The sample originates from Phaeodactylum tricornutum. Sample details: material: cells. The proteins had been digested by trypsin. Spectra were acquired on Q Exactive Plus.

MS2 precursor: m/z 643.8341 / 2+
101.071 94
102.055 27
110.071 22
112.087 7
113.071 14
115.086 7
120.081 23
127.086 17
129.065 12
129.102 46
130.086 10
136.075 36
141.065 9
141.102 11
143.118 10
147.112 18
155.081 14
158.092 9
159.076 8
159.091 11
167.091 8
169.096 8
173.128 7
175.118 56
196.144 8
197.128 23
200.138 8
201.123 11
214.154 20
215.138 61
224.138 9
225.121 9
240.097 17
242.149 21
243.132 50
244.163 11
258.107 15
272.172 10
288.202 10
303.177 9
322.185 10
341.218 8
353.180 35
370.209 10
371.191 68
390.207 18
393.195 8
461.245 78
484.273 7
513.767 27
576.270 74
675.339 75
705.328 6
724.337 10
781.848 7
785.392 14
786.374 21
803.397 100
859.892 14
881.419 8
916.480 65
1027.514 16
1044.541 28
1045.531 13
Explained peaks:
175.118,y1 +R
303.177,y2 +Q
390.207,y3 +S
461.245,y4 +A
576.270,y5 +D
675.339,y6 +V
803.397,y7 +Q
916.480,y8 +L
1044.541,y9 +Q
243.132,b2 +LE
371.191,b3 +Q
484.273,b4 +L
158.092,y1-NH3
785.392,y7-H2O
786.374,y7-NH3
393.195,y7-H2O++
1027.514,y9-NH3
513.767,y9-H2O++
225.121,b2-H2O
353.180,b3-H2O
215.138,a2
141.065,int(AS-H2O)
159.076,int(AS)
214.154,int(QL-CO)
240.097,int(EQ-H2O)
242.149,int(QL)
258.107,int(EQ)
341.218,int(LQV)
370.209,int(QLQ)
101.071,imm(Q)
102.055,imm(E)
112.087,imm(R-NH3)
Possible identities:
  LEQLQVDASQR, probability 90%
Chemical formula: C53H91N17O20 | Theoretical neutral mass: 1285.6626 Da | Error: -7.0 ppm | Explained intensity: 71% | Cleavages seen: 9 of 10 | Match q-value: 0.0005 | Source protein: Uncharacterized protein (PHATRDRAFT_49015, B7G975) | Residues the ladder does not order: L1-E2